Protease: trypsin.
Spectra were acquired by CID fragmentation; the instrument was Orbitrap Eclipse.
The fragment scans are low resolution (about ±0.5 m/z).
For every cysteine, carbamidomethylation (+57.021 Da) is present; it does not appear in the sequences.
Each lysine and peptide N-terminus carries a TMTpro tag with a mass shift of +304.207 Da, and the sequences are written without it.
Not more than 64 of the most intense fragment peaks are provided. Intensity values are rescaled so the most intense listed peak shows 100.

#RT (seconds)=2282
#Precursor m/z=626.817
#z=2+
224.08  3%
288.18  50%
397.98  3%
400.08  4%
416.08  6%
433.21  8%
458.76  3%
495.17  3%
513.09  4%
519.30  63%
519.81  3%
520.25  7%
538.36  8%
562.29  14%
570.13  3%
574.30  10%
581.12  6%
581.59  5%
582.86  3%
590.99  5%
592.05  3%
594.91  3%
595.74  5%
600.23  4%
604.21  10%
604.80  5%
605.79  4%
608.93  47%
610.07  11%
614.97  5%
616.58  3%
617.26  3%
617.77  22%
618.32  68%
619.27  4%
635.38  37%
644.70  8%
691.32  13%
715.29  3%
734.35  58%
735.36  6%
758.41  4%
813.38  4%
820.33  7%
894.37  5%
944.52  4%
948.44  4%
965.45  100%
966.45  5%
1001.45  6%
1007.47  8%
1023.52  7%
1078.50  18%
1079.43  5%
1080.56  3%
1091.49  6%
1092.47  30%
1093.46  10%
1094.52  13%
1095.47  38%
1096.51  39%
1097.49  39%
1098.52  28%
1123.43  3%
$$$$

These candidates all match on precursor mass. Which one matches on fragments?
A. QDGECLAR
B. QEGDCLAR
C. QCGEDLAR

Final answer: B, QEGDCLAR. Per candidate, the matched b and y ions number 8 for A, 10 for B and 5 for C.

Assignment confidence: 0.99
Labelled peaks: 433.21 (b1); 519.30 (y4); 562.29 (b2); 617.26 (y5-NH3); 617.77 (p-H2O^2); 691.32 (y6); 734.35 (b4); 735.36 (b4 M+1); 820.33 (y7); 894.37 (b5); 1007.47 (b6); 1078.50 (b7); 1079.43 (b7 M+1)